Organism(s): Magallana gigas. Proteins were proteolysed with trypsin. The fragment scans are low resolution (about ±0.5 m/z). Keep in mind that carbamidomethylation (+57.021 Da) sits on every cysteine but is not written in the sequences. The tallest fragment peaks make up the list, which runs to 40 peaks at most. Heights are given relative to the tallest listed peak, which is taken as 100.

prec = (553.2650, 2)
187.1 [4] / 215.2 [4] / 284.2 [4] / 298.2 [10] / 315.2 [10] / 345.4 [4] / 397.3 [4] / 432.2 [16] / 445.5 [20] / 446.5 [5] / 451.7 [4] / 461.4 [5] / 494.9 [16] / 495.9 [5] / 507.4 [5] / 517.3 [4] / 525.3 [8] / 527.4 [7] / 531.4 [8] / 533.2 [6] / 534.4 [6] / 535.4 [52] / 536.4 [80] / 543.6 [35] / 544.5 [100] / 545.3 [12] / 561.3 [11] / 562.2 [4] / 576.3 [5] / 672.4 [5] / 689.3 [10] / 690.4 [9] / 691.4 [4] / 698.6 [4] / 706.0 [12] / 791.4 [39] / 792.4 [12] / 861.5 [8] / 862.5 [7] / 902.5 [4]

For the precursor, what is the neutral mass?
The expression (m/z − 1.00728) × 2 evaluates to 1104.515 Da.

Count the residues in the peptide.
A total of 9 residues.

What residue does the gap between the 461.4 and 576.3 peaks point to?
Observed 114.9, residue mass 115.0, matched to aspartate (D).

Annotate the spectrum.
y(4)+ = 461.4 | y(5)+ = 576.3 | y(7)+ = 791.4 | b(2)+ = 315.2 | y(6)-H2O+ = 672.4 | y(8)-NH3+ = 902.5 | b(2)-NH3+ = 298.2 | precursor-H2O++ = 544.5 | y(7)+ isotope = 792.4

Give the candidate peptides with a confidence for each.
WQTNDNISK 0.98

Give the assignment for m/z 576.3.
The peak at m/z 576.3 is the ion y(5)+, which here means the last 5 residues (DNISK), charge 1+.

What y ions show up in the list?
y4, y5 and y7.